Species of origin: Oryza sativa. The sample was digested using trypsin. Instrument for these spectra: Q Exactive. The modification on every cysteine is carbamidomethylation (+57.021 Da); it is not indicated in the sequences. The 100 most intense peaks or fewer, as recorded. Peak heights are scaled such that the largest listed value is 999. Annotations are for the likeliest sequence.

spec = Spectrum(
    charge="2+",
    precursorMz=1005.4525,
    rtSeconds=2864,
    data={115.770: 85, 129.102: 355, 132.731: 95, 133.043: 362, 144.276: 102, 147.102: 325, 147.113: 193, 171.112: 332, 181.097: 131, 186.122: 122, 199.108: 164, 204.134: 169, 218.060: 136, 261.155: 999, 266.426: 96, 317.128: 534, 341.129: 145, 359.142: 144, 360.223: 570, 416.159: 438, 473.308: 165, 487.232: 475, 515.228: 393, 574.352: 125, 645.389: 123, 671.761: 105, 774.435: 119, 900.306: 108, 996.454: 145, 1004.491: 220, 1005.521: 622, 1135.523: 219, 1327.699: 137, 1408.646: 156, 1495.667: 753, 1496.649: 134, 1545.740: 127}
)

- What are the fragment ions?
  147.11	y1+
204.13	y2+
261.16	y3+
360.22	y4+
473.31	y5+
574.35	y6+
645.39	y7+
774.44	y8+
1135.52	y11+
1408.65	y13+
1495.67	y14+
199.11	b2+
359.14	b3+
416.16	b4+
515.23	b5+
129.10	y1-H2O+
186.12	y2-H2O+
181.10	b2-H2O+
341.13	b3-H2O+
171.11	a2+
487.23	a5+
996.45	precursor-H2O++
218.06	CG internal
317.13	CGV internal
133.04	immonium C(cam)

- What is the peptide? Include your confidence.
  * PTCGVSCLMDDEATLVGGK - firm, 99%

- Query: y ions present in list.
  y1, y2, y3, y4, y5, y6, y7, y8, y11, y13 and y14.

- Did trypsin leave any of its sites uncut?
  It has none.

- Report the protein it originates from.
  Catalase isozyme A (CATA, Q0E4K1), residues 228 to 246.

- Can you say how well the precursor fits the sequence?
  The calculated m/z is 1005.4525, so the error is 0.0 ppm.